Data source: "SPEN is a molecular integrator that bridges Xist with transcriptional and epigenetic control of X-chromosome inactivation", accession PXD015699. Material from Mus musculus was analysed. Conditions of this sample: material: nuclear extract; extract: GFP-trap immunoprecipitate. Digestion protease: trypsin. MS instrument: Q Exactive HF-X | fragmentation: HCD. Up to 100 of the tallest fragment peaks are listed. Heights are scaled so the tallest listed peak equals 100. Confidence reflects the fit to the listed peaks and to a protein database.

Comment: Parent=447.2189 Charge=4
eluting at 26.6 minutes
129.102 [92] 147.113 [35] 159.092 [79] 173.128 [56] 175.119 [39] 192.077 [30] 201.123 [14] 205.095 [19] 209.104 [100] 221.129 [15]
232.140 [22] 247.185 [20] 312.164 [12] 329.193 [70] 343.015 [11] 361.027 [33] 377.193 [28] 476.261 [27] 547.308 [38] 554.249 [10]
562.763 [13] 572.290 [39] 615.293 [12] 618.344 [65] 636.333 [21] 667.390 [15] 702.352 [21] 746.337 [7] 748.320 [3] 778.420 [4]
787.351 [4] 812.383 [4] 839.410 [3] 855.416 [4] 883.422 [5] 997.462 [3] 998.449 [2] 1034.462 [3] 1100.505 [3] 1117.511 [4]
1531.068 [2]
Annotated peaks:
Imm-W	159.092
y1	175.119
b2	209.104
y2	232.140
y3-NH3	312.164
y3	329.193
b4	377.193
b5	476.261
y11-NH3++	554.249
y11++	562.763
y7	702.352
y8	839.410
Candidate: AHPAVWNGNHGTTNPGR
How sure: confident, 99%
PTMs: none; Monoisotopic mass: 1784.8455 Da; Precursor mass error: +0.5 ppm; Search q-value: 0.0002; From protein: Chromatin remodeling regulator CECR2 (Cecr2, E9Q2Z1); Neutral mass: 1784.846 Da; Order taken from the database: A1-H2, P3-A4, N7-N9, G11-N14